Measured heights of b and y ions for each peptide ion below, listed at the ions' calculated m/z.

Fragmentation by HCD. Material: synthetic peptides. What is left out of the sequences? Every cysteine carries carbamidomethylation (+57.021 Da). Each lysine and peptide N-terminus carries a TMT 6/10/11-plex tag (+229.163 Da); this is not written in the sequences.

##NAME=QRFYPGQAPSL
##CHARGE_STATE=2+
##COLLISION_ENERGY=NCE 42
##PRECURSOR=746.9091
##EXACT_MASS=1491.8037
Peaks
132.102 | 0.080 <y1>
219.134 | 0.440 <y2>
316.187 | 0.760 <y3>
358.229 | 0.160 <b1>
387.224 | 0.090 <y4>
461.261 | 0.090 <b5^2>
489.772 | 0.330 <b6^2>
514.330 | 0.210 <b2>
553.801 | 1.000 <b7^2>
572.304 | 0.020 <y6>
589.319 | 0.170 <b8^2>
637.846 | 0.030 <b9^2>
661.398 | 0.080 <b3>
669.357 | 0.050 <y7>
681.362 | 0.020 <b10^2>
824.462 | 0.170 <b4>
978.536 | 0.350 <b6>
1106.594 | 0.340 <b7>
1177.632 | 0.090 <b8>

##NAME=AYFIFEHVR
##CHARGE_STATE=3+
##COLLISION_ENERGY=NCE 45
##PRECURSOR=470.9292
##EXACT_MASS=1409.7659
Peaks
175.119 | 0.320 <y1>
206.127 | 0.070 <y3^2>
274.187 | 0.140 <y2>
301.207 | 0.840 <b1>
411.246 | 0.220 <y3>
464.271 | 1.000 <b2>
540.289 | 0.130 <y4>
611.339 | 0.360 <b3>
687.357 | 0.160 <y5>
724.423 | 0.040 <b4>
800.441 | 0.020 <y6>

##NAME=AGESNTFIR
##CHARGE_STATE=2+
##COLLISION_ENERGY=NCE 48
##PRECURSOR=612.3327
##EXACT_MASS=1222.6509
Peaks
175.119 | 1.000 <y1>
288.203 | 0.110 <y2>
301.207 | 0.220 <b1>
358.229 | 0.160 <b2>
435.271 | 0.070 <y3>
487.271 | 0.320 <b3>
536.319 | 0.040 <y4>
574.303 | 0.210 <b4>
650.362 | 0.020 <y5>
688.346 | 0.360 <b5>
737.394 | 0.070 <y6>
789.394 | 0.120 <b6>
923.458 | 0.030 <y8>
936.462 | 0.020 <b7>

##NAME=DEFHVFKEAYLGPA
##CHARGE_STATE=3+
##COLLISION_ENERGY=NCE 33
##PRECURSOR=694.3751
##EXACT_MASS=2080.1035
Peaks
187.108 | 1.000 <y2>
244.129 | 0.360 <y3>
345.197 | 0.100 <b1>
357.213 | 0.030 <y4>
379.687 | 0.810 <b4^2>
429.221 | 0.240 <b5^2>
474.240 | 0.210 <b2>
502.756 | 0.050 <b6^2>
621.308 | 0.360 <b3>
681.385 | 0.100 <b7^2>
745.906 | 0.240 <b8^2>
758.367 | 0.170 <b4>
781.424 | 0.360 <b9^2>
857.435 | 0.050 <b5>
862.956 | 0.330 <b10^2>
919.498 | 0.110 <b11^2>
948.009 | 0.120 <b12^2>
1004.504 | 0.020 <b6>
1077.614 | 0.010 <y8>
1224.683 | 0.030 <y9>

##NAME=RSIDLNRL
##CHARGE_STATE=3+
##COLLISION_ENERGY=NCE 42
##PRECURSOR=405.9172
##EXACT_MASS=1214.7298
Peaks
132.102 | 0.050 <y1>
193.639 | 0.250 <b1^2>
237.155 | 0.140 <b2^2>
288.203 | 0.030 <y2>
293.697 | 0.040 <b3^2>
351.211 | 1.000 <b4^2>
386.271 | 0.020 <b1>
402.246 | 0.600 <y3>
407.753 | 0.060 <b5^2>
464.774 | 0.170 <b6^2>
473.303 | 0.170 <b2>
515.330 | 0.220 <y4>
586.387 | 0.020 <b3>
630.357 | 0.190 <y5>
701.414 | 0.060 <b4>
743.441 | 0.020 <y6>
814.498 | 0.010 <b5>
830.473 | 0.030 <y7>
928.541 | 0.020 <b6>

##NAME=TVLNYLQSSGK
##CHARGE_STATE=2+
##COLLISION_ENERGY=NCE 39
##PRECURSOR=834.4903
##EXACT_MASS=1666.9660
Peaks
331.218 | 1.000 <b1>
376.276 | 0.240 <y1>
430.286 | 0.980 <b2>
433.297 | 0.370 <y2>
520.329 | 0.350 <y3>
543.370 | 0.550 <b3>
607.361 | 0.620 <y4>
657.413 | 0.710 <b4>
735.420 | 0.420 <y5>
820.477 | 0.410 <b5>
848.504 | 0.310 <y6>
933.561 | 0.190 <b6>
1011.567 | 0.150 <y7>
1061.619 | 0.100 <b7>
1125.610 | 0.150 <y8>
1148.651 | 0.030 <b8>
1235.683 | 0.010 <b9>
1238.694 | 0.100 <y9>
1292.705 | 0.010 <b10>
1337.763 | 0.040 <y10>

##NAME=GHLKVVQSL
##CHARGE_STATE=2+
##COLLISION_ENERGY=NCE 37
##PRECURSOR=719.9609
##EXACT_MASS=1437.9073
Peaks
110.071 | 0.020 <imm H>
132.102 | 0.040 <y1>
219.134 | 0.030 <y2>
287.192 | 0.140 <b1>
347.193 | 0.020 <y3>
424.251 | 0.280 <b2>
447.800 | 0.770 <b4^2>
497.334 | 1.000 <b5^2>
537.335 | 0.180 <b3>
546.868 | 0.870 <b6^2>
576.869 | 0.030 <y8^2>
610.898 | 0.770 <b7^2>
654.414 | 0.220 <b8^2>
894.593 | 0.070 <b4>
902.587 | 0.140 <y6>
993.661 | 0.040 <b5>
1015.671 | 0.080 <y7>
1092.729 | 0.040 <b6>
1152.730 | 0.050 <y8>

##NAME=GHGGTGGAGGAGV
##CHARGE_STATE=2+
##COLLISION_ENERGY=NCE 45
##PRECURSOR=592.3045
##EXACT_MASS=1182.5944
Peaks
118.086 | 0.110 <y1>
175.108 | 0.210 <y2>
287.192 | 0.090 <b1>
348.685 | 0.210 <b6^2>
377.196 | 1.000 <b7^2>
412.714 | 0.240 <b8^2>
424.251 | 0.210 <b2>
441.225 | 0.340 <b9^2>
469.736 | 0.070 <b10^2>
481.272 | 0.130 <b3>
538.294 | 0.150 <b4>
639.341 | 0.040 <b5>
696.363 | 0.070 <b6>
753.384 | 0.170 <b7>
881.443 | 0.050 <b9>
938.464 | 0.030 <b10>